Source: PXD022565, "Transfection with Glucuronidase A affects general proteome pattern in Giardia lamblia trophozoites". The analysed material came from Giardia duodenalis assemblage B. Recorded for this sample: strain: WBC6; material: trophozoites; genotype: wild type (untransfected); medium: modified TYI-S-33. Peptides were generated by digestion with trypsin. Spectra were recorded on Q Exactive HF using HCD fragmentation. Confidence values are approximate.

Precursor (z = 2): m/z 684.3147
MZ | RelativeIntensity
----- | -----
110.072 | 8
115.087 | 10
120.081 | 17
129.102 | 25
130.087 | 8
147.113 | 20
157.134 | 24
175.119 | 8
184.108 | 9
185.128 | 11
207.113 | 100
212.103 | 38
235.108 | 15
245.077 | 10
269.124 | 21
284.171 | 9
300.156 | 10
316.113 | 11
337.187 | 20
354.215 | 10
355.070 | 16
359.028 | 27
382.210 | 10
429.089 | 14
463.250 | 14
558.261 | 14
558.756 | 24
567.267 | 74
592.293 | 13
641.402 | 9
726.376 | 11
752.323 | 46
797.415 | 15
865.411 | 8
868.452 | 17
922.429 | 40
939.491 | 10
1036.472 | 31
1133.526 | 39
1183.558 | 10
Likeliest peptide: SFPNGIC(cam)ESTQK (high)
Modified residues: carbamidomethylation on C7
Share of listed intensity explained: 69%
Cleavages seen: 8 of 11
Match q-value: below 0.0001
Order taken from the database: S1-F2, S9-Q11
Peak assignments:
207.11	a2
567.27	y10^2+
752.32	y6
922.43	y8
1133.53	y10
212.10	int. PN
1036.47	y9
129.10	y1-H2O
558.76	y10-NH3^2+
269.12	int. PNG
147.11	y1
120.08	imm(F)
235.11	b2
463.25	y4
558.26	y10-H2O^2+
592.29	y5
382.21	int. PNGI
184.11	int. PN-CO
130.09	y1-NH3
865.41	y7
Likely also present: ALDEAAALEAEHK [z=2] - b2 185.13, y2 284.17, b3 300.16, y6 726.38, y7 797.42, y8 868.45, y9 939.49, y11 1183.56